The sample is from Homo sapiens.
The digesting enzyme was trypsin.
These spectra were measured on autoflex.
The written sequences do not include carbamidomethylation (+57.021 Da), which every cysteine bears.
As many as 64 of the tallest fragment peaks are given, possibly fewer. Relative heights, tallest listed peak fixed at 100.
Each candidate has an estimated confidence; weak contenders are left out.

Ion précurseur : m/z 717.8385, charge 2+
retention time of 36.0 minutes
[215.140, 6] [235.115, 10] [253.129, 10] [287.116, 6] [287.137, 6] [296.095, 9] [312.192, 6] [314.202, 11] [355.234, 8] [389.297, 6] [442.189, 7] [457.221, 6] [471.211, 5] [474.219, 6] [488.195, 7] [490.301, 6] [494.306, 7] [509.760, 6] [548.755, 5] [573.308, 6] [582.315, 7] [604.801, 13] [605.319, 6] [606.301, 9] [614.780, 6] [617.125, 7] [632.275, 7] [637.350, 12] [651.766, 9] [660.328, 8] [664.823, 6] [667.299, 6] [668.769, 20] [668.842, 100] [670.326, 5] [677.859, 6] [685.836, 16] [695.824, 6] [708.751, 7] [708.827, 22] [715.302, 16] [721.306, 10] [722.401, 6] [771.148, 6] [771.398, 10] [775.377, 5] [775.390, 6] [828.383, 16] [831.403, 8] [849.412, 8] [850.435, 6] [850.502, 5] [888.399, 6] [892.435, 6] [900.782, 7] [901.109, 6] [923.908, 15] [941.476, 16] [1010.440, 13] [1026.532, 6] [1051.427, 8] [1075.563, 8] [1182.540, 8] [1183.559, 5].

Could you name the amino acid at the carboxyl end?
H (histidine).

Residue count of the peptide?
12 residues in total.

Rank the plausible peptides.
1. KS(ph)PTLLEVSM(ox)PH	95%

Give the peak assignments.
y2 (253.129), b2 (296.095), internal PTL (312.192), y11-H3PO4++ (604.801), precursor-H3PO4++ (668.842), precursor-CH4SO++ (685.836), precursor-H2O++ (708.827), y6 (715.302), y7 (828.383), b7-H2O (831.403), b7 (849.412), b8-H3PO4 (850.502), y8 (941.476), b10 (1182.540)

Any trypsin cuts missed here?
It contains 1, located after K1.

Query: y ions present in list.
y2, y6, y7 and y8.

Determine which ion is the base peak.
The ion precursor-H3PO4++ accounts for m/z 668.842: the whole peptide after loss of phosphoric acid.

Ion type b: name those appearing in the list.
b2, b7 and b10.